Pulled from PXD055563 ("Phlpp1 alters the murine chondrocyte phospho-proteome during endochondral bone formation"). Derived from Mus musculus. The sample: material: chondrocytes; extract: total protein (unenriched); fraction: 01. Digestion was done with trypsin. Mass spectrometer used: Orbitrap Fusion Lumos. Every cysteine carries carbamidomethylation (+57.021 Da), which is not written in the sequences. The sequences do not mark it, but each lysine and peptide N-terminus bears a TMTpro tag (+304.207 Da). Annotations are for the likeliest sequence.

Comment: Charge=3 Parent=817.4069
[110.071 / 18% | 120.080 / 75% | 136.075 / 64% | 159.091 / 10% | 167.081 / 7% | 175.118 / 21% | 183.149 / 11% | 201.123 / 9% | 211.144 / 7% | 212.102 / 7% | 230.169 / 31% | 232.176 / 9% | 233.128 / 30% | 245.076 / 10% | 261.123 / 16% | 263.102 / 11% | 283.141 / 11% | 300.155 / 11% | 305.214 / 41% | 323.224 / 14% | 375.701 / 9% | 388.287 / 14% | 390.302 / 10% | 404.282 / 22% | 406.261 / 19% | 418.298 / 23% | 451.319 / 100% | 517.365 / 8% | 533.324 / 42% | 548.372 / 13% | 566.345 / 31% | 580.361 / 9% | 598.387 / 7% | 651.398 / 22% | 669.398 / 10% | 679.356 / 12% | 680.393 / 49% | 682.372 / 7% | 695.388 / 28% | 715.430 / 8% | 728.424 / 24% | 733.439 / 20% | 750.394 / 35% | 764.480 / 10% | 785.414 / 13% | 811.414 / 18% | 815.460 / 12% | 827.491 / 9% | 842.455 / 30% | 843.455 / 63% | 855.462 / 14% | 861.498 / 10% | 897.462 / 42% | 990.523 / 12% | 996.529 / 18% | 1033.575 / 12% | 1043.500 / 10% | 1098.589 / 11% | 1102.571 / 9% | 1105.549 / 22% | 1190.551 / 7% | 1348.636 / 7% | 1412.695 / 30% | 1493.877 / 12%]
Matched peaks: [(451.319, "y(1) +K"), (566.345, "y(2) +N(deam)"), (695.388, "y(3) +E"), (842.455, "y(4) +F"), (1102.571, "y(6) +PY"), (418.298, "b(1) +I"), (533.324, "b(2) +D"), (680.393, "b(3) +F"), (843.455, "b(4) +Y"), (990.523, "b(5) +F"), (1105.549, "b(6) +D"), (1348.636, "b(8) +EN"), (390.302, "a(1)"), (815.460, "a(4)"), (212.102, "int(NP)"), (233.128, "int(PY-CO)"), (245.076, "int(DE)"), (261.123, "int(PY)"), (263.102, "int(DF)"), (120.080, "immonium F"), (136.075, "immonium Y"), (305.214, "tag ion")]
Call: IDFYFDENPYFEN(deam)K 0.99
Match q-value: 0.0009; Order not fixed by the main ion series: E7-N8, P9-Y10